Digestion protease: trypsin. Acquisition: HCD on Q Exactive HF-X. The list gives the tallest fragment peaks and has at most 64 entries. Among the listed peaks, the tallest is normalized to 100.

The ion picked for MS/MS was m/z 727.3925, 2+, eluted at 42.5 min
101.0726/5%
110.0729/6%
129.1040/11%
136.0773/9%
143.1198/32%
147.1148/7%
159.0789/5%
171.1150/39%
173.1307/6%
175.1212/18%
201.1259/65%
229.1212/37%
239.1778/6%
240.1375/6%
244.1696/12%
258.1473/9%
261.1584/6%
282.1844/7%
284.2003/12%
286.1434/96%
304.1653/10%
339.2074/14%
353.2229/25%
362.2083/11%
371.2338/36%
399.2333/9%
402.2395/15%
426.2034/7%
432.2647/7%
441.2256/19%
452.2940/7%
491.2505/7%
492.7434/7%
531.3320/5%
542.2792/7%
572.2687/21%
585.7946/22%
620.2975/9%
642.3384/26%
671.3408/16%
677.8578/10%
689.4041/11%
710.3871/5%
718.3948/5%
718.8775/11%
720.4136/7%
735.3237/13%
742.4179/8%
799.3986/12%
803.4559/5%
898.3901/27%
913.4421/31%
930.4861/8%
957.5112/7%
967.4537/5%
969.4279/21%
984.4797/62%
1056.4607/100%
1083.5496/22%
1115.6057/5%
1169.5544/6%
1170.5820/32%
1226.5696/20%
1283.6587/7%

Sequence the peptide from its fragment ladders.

Neutral precursor mass: 1452.770 Da, from m/z 727.3925 at charge 2+.

Reading the y ions from the C-terminus, with water plus a proton (19.018) as the start:
y1 175.1212: +156.1034 = R
y2 304.1653: +129.0441 = E
y3 441.2256: +137.0603 = H
y4 572.2687: +131.0431 = M
y5 671.3408: +99.0721 = V
y6 799.3986: +128.0578 = Q
y7 913.4421: +114.0435 = N
y8 984.4797: +71.0376 = A
y9 1083.5496: +99.0699 = V
y10 1170.5820: +87.0324 = S
y11 1283.6587: +113.0767 = L/I
From the end of the y ladder to the whole peptide (MH+): 170.12 = a gap, perhaps A + V, or G + L/I

b ions: N-terminus first, starting mass one proton (1.007):
b2 171.1150: +170.1077 = a gap, perhaps A + V, or G + L/I
b3 284.2003: +113.0853 = L/I
b4 371.2338: +87.0335 = S

Putting the steps together: {170.1077}LSVANQVMHER. This is not a full sequence. Read L as L or I.

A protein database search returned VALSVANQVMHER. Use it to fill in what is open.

VA accounts for the 170.1077 gap (calc. 170.106).
Whole peptide: calculated 1452.751 Da, measured 1452.770.

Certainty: 99%
Peak identities:
LS internal	201.1259
y8	984.4797
b2	171.1150
b4	371.2338
a2	143.1198
y10	1170.5820
y7	913.4421
y11++	642.3384
b4-H2O	353.2229
y10++	585.7946
y9	1083.5496
y4	572.2687
y3	441.2256
y1	175.1212
y5	671.3408
b3	284.2003
y6	799.3986
parent-NH3++	718.8775
y2	304.1653
y12++	677.8578
SVA internal	258.1473
y8++	492.7434
y9++	542.2792
y11	1283.6587
b5-H2O	452.2940
LS-CO internal	173.1307
SVA-H2O internal	240.1375
immonium H	110.0729
y8-NH3	967.4537
immonium Q	101.0726
Likely co-fragmented peptide: DLGISAYDEETNK [z=2] - y1 147.1148, b2 229.1212, y2 261.1584, b3 286.1434, y3 362.2083, y4 491.2505, y5 620.2975, y6 735.3237, y7 898.3901, y8 969.4279, y9 1056.4607, y10 1169.5544, y11 1226.5696